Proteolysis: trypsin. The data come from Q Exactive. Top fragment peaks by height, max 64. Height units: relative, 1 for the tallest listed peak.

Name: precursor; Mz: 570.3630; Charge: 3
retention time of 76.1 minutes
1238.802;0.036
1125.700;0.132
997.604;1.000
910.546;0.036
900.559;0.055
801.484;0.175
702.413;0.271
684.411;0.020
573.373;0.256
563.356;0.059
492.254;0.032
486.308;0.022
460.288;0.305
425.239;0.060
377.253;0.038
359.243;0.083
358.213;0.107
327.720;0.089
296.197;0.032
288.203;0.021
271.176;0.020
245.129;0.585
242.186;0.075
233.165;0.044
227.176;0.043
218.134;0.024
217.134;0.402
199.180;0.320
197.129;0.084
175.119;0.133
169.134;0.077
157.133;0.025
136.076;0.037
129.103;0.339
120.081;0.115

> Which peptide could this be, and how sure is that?
IIPFIKPVVEITAIR, probability 99%

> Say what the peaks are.
120.081 F immonium; 169.134 int. PV-CO; 175.119 y1; 197.129 int. PV; 199.180 a2; 217.134 int. PF-CO; 227.176 b2; 242.186 int. IK; 245.129 int. PF; 271.176 y2-NH3; 288.203 y2; 296.197 int. PVV; 358.213 int. IPF; 359.243 y3; 425.239 int. PVVE; 460.288 y4; 486.308 int. PFIK; 563.356 y10++; 573.373 y5; 684.411 y6-H2O; 702.413 y6; 801.484 y7; 900.559 y8; 997.604 y9; 1125.700 y10